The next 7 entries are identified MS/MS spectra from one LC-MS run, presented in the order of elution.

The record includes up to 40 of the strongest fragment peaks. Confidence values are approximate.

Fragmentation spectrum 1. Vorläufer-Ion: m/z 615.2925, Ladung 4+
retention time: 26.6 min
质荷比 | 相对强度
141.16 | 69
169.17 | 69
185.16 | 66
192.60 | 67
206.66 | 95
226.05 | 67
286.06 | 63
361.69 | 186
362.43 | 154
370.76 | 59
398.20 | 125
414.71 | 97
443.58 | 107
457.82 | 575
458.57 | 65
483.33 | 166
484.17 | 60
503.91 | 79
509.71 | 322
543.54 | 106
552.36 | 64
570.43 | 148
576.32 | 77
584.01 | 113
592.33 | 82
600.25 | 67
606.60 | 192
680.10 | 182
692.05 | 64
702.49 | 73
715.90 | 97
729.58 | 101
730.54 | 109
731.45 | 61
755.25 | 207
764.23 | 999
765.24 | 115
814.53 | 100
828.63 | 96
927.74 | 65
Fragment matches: 592.33 y5; 729.58 y6; 828.63 y7; 927.74 y8; 680.10 y12++; 764.23 y14++; 509.71 y14+++; 543.54 y15+++; 206.66 b4++; 483.33 b5; 570.43 b6; 286.06 b6++; 730.54 b7; 755.25 y14-H2O++; 552.36 b6-H2O; 457.82 b9-H2O++; 692.05 b14-H2O++; 702.49 a7; 606.60 b12-H2O++ or y11-H2O++; 814.53 y15++ or b8-NH3; 484.17 b5 M+1; 731.45 b7 M+1
Proposed peptides:
1) RGTPASC(cam)TTPAENGMVVHTQTDK | very strong, 99%
Matched intensity: 70%
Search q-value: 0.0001
Precursor neutral mass: 2457.141 Da
Order not shown by the fragments: R1-P4, P10-A11, E12-M15, T19-K23

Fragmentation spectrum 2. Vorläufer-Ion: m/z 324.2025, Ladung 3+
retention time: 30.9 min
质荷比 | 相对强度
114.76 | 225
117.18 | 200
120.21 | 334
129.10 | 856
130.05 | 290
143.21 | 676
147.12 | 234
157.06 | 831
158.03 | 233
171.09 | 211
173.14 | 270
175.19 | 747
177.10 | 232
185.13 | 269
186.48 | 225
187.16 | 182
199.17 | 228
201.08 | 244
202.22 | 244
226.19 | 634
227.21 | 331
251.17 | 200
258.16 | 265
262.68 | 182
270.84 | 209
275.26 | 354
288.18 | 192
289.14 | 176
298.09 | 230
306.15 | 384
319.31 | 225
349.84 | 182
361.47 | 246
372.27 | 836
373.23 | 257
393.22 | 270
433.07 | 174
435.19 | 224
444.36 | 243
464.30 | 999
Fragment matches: 147.12 y1; 275.26 y2; 372.27 y3; 258.16 b3; 129.10 y1-H2O; 173.14 a2; 201.08 b2 or y5+++; 373.23 y3 M+1
Proposed peptides:
1) LSGLLDPKK | strong, 90%
Matched intensity: 24%
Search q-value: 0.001
Precursor neutral mass: 969.586 Da
Order not shown by the fragments: L1-G3, L4-D6

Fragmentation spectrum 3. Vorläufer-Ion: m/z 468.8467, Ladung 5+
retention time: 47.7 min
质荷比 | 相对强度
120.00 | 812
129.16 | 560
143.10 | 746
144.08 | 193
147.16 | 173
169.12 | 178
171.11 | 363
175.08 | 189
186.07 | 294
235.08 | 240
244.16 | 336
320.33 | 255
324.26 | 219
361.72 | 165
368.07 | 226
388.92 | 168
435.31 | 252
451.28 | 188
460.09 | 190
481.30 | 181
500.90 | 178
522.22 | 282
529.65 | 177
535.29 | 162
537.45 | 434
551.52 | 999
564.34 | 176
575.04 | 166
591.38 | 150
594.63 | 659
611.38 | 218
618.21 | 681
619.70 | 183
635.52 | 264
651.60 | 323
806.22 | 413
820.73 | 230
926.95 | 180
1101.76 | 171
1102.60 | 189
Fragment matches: 147.16 y1; 435.31 y5; 564.34 y6; 635.52 y7; 1101.76 y12; 551.52 y12++; 368.07 y12+++; 537.45 y16+++; 575.04 y17+++; 171.11 b2; 618.21 b7; 1102.60 b11; 129.16 y1-H2O; 143.10 a2; 120.00 immonium F
Proposed peptides:
1) VAGDFAGIGKWHPAIGKAEGSGSK | strong, 90%
Matched intensity: 51%
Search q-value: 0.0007
Precursor neutral mass: 2339.197 Da
Order not shown by the fragments: V1-A2, G3-G7, G9-W11, P13-K17, G20-S23

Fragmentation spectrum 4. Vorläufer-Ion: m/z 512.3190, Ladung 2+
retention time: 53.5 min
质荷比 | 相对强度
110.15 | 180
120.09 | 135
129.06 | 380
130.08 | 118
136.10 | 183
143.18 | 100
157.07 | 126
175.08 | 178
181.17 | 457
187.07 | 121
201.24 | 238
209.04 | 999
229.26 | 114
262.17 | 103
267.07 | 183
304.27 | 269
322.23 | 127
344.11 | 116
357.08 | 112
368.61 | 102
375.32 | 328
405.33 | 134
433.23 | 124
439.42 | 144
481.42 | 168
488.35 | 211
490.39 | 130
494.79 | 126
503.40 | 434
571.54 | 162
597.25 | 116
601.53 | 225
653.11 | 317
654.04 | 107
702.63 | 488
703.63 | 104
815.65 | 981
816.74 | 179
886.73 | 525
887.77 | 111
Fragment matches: 175.08 y1; 375.32 y3; 488.35 y4; 601.53 y5; 702.63 y6; 815.65 y7; 886.73 y8; 209.04 b2; 322.23 b3; 157.07 y1-H2O; 304.27 b3-H2O; 405.33 b4-H2O; 181.17 a2; 503.40 prec-H2O++; 703.63 y6 M+1; 816.74 y7 M+1; 887.77 y8 M+1
Proposed peptides:
1) HALTLLSLR | very strong, 99%
Matched intensity: 62%
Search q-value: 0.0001
Precursor neutral mass: 1022.623 Da
Order not shown by the fragments: S7-L8

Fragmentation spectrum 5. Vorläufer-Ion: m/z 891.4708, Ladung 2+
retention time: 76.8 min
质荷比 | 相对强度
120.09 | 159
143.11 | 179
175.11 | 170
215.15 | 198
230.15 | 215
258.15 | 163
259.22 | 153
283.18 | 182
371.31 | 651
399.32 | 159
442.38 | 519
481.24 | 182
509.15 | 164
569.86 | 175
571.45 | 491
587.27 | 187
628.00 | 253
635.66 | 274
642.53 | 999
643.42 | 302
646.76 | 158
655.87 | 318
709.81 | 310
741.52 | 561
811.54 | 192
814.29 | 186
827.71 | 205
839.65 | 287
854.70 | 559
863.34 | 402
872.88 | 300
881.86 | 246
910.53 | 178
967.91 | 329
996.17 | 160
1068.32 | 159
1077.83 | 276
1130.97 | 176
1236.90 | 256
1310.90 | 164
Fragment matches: 175.11 y1; 371.31 y3; 442.38 y4; 571.45 y5; 642.53 y6; 741.52 y7; 854.70 y8; 967.91 y9; 1310.90 y12; 655.87 y12++; 143.11 b2; 230.15 b3; 587.27 b7; 811.54 y16-H2O++; 283.18 b4-H2O; 910.53 b10-H2O; 643.42 y6 M+1
Proposed peptides:
1) AASANGDDLLLVAEAPVR | very strong, 99%
Matched intensity: 55%
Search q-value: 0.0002
Precursor neutral mass: 1780.927 Da
Order not shown by the fragments: A4-G6, D8-L9, P16-V17

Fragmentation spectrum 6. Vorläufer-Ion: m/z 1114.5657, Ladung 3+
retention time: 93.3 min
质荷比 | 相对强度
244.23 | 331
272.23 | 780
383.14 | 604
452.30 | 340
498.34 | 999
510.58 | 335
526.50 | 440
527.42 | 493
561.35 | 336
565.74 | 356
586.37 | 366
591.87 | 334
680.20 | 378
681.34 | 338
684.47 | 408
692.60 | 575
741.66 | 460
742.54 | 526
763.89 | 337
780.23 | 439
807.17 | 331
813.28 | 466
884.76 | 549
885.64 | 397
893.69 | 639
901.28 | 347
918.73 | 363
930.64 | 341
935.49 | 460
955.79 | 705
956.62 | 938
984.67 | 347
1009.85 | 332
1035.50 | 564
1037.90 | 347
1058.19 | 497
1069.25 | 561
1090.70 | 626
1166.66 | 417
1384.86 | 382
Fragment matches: 272.23 y2; 498.34 y4; 684.47 y6; 955.79 y9; 1384.86 y13; 741.66 y14++; 807.17 y15++; 452.30 b5-H2O
Proposed peptides:
1) ATPSLLDPIQVEAYGSSMPMAQVATVSVPEPR | strong, 90%
Matched intensity: 23%
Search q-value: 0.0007
Precursor neutral mass: 3340.675 Da
Order not shown by the fragments: A1-S17, M20-V23, A24-V26, S27-V28, P29-E30, P31-R32

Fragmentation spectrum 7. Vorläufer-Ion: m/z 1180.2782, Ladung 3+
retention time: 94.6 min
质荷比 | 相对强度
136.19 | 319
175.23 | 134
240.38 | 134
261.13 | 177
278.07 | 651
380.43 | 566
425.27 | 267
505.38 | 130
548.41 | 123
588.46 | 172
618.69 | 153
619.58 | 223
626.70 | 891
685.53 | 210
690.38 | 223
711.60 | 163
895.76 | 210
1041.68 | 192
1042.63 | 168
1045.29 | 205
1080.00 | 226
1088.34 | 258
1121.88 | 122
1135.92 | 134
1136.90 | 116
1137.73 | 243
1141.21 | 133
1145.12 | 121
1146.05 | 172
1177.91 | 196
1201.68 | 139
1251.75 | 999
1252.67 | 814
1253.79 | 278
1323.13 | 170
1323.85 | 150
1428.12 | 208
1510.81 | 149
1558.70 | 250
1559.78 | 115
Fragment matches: 175.23 y1; 548.41 y5; 619.58 y6; 690.38 y7; 1041.68 y10; 1251.75 y12; 626.70 y12++; 1323.13 y26++; 1428.12 y28++; 278.07 b2; 425.27 b3; 685.53 b5; 895.76 b7; 261.13 b2-NH3; 505.38 b4-NH3; 1135.92 b21-H2O++; 1088.34 b20++ or y31+++; 136.19 immonium Y; 1252.67 y12 M+1
Proposed peptides:
1) YNFPYPIGSVQKPNVGIVNSIPIGYMAAGNTTR | strong, 90%
Matched intensity: 61%
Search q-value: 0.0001
Precursor neutral mass: 3537.813 Da
Order not shown by the fragments: Y1-N2, P4-Y5, P6-I7, G8-I21, P22-I23, G24-M26, G29-T32

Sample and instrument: Sample: Methylorubrum extorquens PA1. Conditions of this sample: strain: PA1; material: bacterial cells. The protein sample was treated with trypsin for digestion. Instrument and fragmentation method: Orbitrap Fusion, HCD. Low-resolution MS/MS; allow 0.5 m/z on fragment masses.